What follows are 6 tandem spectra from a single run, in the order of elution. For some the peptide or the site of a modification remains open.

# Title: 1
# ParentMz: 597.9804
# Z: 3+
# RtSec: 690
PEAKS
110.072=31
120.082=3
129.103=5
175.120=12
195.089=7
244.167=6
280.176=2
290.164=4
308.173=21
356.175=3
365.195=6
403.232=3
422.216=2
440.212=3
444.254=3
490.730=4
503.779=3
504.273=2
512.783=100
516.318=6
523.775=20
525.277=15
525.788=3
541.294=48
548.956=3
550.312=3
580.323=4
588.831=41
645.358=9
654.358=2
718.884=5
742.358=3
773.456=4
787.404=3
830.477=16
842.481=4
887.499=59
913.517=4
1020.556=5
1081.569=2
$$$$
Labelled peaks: 244.167: y2 +PK, 842.481: y8, 913.517: y9 +A, 525.788: y10++ +H, 654.358: y13++ +SGI, 718.884: y14++ +E, 787.404: y15++ +H, 525.277: y15+++, 548.956: y16+++ +A, 356.175: b3 +FAH, 742.358: b7, 440.212: b8++ +H, 129.103: y1-H2O, 645.358: y13-H2O++, 110.072: imm. H, 120.082: imm. F
Peptide call: FAHESGIHADGALKNPK
Match probability: 0.90
Runners-up: none found
Modified residues: none; Monoisotopic mass: 1790.9064 Da; Explained intensity: 21%

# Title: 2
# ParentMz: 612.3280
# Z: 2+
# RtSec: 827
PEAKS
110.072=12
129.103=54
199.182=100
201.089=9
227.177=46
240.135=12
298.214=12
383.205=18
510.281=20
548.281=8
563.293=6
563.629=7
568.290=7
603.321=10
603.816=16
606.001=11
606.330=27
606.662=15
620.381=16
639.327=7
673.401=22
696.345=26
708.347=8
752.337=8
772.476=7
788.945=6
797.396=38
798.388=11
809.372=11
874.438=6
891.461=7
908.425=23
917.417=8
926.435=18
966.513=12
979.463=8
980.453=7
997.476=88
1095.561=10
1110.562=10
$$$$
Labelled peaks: 383.205: y4, 568.290: y6 +GQ, 639.327: y7 +A, 696.345: y8 +G, 797.396: y9 +T, 926.435: y10 +E, 997.476: y11 +A, 1110.562: y12 +I, 227.177: b2 +II, 298.214: b3 +A, 908.425: y10-H2O, 979.463: y11-H2O, 980.453: y11-NH3, 199.182: a2, 603.321: precursor-H2O++, 603.816: precursor-NH3++, 201.089: AE internal, 110.072: imm. H
Peptide call: IIAETGAGQHGVA
Match probability: 0.99
Runners-up: none found
Modified residues: none; Monoisotopic mass: 1222.6306 Da; Explained intensity: 61%; Protein: Tryptophan synthase beta chain (trpB, A0A1M6HGP1)

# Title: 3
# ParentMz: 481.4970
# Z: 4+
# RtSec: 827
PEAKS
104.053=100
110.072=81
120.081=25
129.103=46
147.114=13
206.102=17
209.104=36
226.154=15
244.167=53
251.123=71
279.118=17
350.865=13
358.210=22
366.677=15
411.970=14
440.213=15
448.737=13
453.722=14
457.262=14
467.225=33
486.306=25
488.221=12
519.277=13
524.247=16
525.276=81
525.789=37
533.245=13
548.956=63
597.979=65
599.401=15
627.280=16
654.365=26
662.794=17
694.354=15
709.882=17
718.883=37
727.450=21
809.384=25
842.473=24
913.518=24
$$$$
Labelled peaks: 147.114: y1 +K, 244.167: y2 +P, 358.210: y3 +N, 486.306: y4 +K, 727.450: y7 +GAL, 842.473: y8 +D, 913.518: y9 +A, 457.262: y9++, 525.789: y10++ +H, 350.865: y10+++, 654.365: y13++ +SGI, 718.883: y14++ +E, 525.276: y15+++ +H, 548.956: y16+++ +A, 411.970: y16++++, 597.979: y17+++ +F, 448.737: y17++++, 279.118: b2 +MF, 627.280: b12++, 662.794: b13++ +A, 129.103: y1-H2O, 226.154: y2-H2O, 709.882: y14-H2O++, 251.123: a2, 209.104: AH internal, 104.053: imm. M, 110.072: imm. H, 120.081: imm. F
Peptide call: MFAHESGIHADGALKNPK
Match probability: 0.99
Runners-up: none found
Modified residues: none; Monoisotopic mass: 1921.9469 Da; Explained intensity: 83%

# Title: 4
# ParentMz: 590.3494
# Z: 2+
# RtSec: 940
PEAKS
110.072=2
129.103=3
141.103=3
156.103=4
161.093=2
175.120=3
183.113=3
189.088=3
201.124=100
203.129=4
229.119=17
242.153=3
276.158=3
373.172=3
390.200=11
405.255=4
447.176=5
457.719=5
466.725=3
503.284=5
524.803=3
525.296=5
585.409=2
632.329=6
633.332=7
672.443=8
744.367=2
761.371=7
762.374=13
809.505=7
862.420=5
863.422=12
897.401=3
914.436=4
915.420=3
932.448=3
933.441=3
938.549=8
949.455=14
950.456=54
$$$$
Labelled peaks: 175.120: y1 +R, 585.409: y5, 672.443: y6 +S, 809.505: y7 +H, 405.255: y7++, 938.549: y8 +E, 242.153: b2 +LQ, 503.284: b9++, 524.803: y9-H2O++, 525.296: y9-NH3++, 110.072: imm. H
Peptide call: LQEHSVVLVR
Match probability: 0.80
Runners-up: none found

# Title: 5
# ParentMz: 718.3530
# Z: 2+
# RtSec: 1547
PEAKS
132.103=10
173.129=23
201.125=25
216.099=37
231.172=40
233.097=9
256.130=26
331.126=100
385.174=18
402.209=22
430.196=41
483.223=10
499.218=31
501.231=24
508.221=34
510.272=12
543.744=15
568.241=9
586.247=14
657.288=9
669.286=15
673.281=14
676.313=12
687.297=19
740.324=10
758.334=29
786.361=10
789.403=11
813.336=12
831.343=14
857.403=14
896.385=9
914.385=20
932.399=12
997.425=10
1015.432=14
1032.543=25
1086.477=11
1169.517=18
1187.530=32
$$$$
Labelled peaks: 132.103: y1 +L, 231.172: y2 +V, 216.099: b2 +TN, 331.126: b3 +D, 430.196: b4 +V, 501.231: b5 +A, 673.281: b7 +GD, 932.399: b10 +GTT, 483.223: b5-H2O, 813.336: b9-H2O, 914.385: b10-H2O, 1015.432: b11-H2O, 1086.477: b12-H2O, 1187.530: b13-H2O, 173.129: TV-CO internal, 201.125: TV internal
Peptide call: TNDVAGDGTTTATVL
Match probability: 0.99
Runners-up: none found
Modified residues: none; Monoisotopic mass: 1434.6838 Da; Explained intensity: 52%

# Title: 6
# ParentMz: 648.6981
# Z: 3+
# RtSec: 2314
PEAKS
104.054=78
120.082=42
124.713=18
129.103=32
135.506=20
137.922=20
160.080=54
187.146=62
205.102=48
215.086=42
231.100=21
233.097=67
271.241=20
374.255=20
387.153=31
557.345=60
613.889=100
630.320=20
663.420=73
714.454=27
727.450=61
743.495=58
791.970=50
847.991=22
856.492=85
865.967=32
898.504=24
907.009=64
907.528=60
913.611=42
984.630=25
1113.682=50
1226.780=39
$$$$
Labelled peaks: 374.255: y3 +RAK, 743.495: y7, 913.611: y9 +AV, 984.630: y10 +A, 1113.682: y11 +E, 557.345: y11++, 1226.780: y12 +I, 613.889: y12++, 663.420: y13++ +V, 727.450: y14++ +Q, 791.970: y15++ +E, 129.103: y1-H2O, 104.054: imm. M
Peptide call: M(+15.99)DPEQVIEAAVAAVKRAK isolated at M+2
Match probability: 0.85
Runners-up: none found
Modified residues: oxidation on M1; Monoisotopic mass: 1941.0353 Da; Explained intensity: 47%; Protein: 2-isopropylmalate synthase (leuA, A0A6N7IPZ7)

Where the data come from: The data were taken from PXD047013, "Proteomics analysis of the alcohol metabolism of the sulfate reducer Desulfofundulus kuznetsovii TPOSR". Sample organism: Desulfofundulus sp. TPOSR. Conditions of this sample: strain: TPOSR (DSM 110707); genome: GCF_011393055.1; material: cells; treatment: methanol (20 mM) as electron donor; time: mid-exponential phase. Proteolysis was carried out with trypsin. Fragmentation by HCD; spectra measured on Orbitrap Exploris 480.